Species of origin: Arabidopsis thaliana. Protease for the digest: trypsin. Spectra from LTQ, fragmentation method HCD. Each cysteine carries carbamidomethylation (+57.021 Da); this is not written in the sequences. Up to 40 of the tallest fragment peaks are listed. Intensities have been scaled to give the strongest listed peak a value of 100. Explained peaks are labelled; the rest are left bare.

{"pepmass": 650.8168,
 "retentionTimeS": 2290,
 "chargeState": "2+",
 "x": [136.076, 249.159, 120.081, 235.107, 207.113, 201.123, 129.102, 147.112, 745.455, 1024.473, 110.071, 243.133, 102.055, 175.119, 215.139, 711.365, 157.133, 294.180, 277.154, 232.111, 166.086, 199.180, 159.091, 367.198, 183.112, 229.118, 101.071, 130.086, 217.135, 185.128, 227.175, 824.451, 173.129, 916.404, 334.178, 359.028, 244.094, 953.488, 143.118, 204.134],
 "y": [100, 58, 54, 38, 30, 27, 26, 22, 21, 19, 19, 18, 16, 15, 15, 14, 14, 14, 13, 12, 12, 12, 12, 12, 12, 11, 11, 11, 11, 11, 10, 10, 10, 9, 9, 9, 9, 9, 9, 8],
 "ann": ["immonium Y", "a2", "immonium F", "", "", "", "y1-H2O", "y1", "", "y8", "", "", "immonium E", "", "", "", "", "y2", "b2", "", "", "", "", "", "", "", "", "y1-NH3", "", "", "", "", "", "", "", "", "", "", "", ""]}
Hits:
#1 YIECINVDFK [uncertain]
Measured neutral mass: 1299.619 Da